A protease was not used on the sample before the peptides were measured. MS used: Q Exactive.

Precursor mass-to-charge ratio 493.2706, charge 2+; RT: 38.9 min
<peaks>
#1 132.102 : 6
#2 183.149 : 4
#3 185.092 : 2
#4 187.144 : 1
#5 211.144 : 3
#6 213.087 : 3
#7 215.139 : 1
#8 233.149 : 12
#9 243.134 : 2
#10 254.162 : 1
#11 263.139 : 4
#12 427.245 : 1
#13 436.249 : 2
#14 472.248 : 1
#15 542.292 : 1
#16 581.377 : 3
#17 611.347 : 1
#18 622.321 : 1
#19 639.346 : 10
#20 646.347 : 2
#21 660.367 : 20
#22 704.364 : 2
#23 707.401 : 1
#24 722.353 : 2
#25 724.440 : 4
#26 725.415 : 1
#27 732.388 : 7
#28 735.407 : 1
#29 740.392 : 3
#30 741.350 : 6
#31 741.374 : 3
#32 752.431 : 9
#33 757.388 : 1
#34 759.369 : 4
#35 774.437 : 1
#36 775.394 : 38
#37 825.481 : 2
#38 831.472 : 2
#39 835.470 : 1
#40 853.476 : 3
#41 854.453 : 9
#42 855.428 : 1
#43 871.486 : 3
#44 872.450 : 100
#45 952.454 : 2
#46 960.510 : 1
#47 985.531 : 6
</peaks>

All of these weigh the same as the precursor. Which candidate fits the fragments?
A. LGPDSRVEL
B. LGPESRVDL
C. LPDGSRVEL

Option C. Matched fragment ions of the b and y series: 3 for A, 3 for B and 5 for C.

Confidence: high
Annotation: 132.102 (y1 +L), 660.367 (y6), 775.394 (y7 +D), 872.450 (y8 +P), 211.144 (b2 +LP), 243.134 (y2-H2O), 757.388 (y7-H2O), 855.428 (y8-NH3), 183.149 (a2), 985.531 (precursor), 185.092 (internal-PD-CO), 213.087 (internal-PD), 472.248 (internal-SRVE)
Apparently also in the isolation window: LPKDQGITL/2 at m/z 492.79, with 233.149 (y2), 639.346 (b6), 752.431 (b7), 774.437 (y7), 853.476 (b8), 871.486 (y8)